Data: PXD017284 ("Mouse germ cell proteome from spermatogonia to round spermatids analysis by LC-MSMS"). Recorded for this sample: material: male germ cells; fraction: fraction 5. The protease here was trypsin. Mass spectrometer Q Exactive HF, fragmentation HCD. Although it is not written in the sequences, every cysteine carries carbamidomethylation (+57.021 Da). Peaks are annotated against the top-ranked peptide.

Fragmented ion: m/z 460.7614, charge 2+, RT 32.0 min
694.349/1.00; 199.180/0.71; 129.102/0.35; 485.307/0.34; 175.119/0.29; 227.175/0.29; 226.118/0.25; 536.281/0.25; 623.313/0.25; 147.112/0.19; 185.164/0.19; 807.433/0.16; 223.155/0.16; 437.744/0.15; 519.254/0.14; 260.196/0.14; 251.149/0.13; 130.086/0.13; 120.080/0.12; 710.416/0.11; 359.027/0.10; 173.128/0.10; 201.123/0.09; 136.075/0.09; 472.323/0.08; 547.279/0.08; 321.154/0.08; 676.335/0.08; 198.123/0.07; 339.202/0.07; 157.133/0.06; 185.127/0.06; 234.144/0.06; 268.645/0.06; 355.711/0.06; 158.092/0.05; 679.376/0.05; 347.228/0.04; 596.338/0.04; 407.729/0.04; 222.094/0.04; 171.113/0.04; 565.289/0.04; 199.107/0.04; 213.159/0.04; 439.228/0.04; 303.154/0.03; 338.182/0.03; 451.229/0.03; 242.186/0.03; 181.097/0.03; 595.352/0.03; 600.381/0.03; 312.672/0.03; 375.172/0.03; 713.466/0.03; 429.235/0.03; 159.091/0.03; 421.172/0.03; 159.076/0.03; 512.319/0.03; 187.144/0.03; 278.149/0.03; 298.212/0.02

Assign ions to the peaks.
ion	m/z
Imm-Y	136.08
int LA-28	157.13
y1-17	158.09
int AS	159.08
int PT-28	171.11
y1	175.12
int PT-18	181.10
int LA	185.13
int PT	199.11
a2	199.18
b2	227.18
y4^2	268.65
b3	298.21
y5-18^2	303.15
y2-17	321.15
y2	338.18
y3	439.23
y4-17	519.25
y4	536.28
y5	623.31
y6-18	676.34
y6	694.35
y7	807.43

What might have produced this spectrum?
LLASPTYR
Assignment confidence: 0.99